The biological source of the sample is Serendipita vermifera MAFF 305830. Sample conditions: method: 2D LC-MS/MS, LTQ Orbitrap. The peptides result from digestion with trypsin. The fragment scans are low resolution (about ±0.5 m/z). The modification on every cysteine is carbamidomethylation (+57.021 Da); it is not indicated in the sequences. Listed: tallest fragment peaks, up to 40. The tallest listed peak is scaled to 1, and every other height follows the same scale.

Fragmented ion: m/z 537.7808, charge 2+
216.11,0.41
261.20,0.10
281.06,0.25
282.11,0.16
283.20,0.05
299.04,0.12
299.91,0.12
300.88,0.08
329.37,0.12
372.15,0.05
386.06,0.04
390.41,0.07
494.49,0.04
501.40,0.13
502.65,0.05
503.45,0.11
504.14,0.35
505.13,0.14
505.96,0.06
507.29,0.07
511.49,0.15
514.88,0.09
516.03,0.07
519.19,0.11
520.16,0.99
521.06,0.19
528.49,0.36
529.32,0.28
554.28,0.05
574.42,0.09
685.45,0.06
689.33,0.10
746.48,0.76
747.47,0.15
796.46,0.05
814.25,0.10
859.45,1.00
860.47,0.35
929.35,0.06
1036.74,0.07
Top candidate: SQLGN(deam)ALENK
Conf.: 99%
Modified residues: deamidation on N5
Chemical formula: C44H75N13O18
Monoisotopic mass: 1073.5353 Da
Mass error: +10.9 ppm
Explained intensity: 55%
Backbone bonds with an ion: 8 of 9
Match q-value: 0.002
Observed mass: 1073.547 Da
Order taken from the database: N9-K10
Identified fragments:
859.45,y8
746.48,y7
216.11,b2
528.49,precursor-H2O^2+
860.47,y8 13C
747.47,y7 13C
501.40,b5
329.37,b3
503.45,y4
689.33,y6
814.25,b8
261.20,y2
574.42,y5
390.41,y3
685.45,b7
554.28,b6-H2O
796.46,b8-H2O
372.15,y3-H2O
494.49,y9^2+
386.06,b4